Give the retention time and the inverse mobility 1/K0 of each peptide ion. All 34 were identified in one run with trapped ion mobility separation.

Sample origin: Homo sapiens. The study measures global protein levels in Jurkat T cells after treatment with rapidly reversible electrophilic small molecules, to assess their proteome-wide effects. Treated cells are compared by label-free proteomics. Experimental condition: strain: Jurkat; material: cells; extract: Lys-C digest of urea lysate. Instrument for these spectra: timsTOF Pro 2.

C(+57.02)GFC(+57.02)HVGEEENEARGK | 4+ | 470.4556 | 17.8 min | 0.796
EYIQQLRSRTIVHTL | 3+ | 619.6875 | 28.8 min | 0.873
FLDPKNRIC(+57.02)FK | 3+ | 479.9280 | 26.2 min | 0.761
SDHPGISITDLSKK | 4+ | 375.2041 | 24.9 min | 0.704
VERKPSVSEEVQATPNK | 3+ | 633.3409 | 17.2 min | 0.846
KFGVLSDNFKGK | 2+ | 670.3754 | 24.3 min | 0.982
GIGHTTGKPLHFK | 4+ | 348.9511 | 16.9 min | 0.708
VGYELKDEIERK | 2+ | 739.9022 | 23.2 min | 1.014
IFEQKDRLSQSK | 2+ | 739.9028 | 17.4 min | 1.020
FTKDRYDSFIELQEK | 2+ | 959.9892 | 29.2 min | 1.137
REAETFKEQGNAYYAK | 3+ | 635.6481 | 19.0 min | 0.919
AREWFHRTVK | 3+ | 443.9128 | 17.2 min | 0.734
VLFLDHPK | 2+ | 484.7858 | 22.6 min | 0.847
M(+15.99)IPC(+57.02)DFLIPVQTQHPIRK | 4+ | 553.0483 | 33.7 min | 0.805
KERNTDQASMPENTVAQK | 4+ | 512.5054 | 16.3 min | 0.817
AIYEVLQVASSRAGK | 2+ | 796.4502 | 32.3 min | 1.091
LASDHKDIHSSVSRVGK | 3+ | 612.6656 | 14.0 min | 0.850
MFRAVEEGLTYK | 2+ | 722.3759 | 28.7 min | 1.004
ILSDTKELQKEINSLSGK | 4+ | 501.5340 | 33.5 min | 0.835
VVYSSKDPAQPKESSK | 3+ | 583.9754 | 14.4 min | 0.850
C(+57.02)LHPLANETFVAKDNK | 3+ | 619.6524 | 23.8 min | 0.939
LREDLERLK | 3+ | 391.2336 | 20.3 min | 0.727
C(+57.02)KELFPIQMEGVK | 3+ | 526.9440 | 33.9 min | 0.822
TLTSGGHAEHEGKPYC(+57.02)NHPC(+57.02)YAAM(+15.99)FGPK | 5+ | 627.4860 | 21.1 min | 0.956
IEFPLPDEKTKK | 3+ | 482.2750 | 27.1 min | 0.755
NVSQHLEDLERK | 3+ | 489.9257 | 21.4 min | 0.769
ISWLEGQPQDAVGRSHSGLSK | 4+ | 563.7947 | 28.3 min | 0.847
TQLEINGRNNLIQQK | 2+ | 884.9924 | 25.7 min | 1.119
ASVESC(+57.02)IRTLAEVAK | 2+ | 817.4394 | 34.4 min | 1.129
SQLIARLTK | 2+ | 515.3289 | 23.7 min | 0.874
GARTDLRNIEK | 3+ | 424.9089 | 16.8 min | 0.747
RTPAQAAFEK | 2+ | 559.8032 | 17.7 min | 0.873
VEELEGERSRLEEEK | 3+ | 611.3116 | 20.7 min | 0.877
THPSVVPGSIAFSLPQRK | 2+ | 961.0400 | 31.2 min | 1.261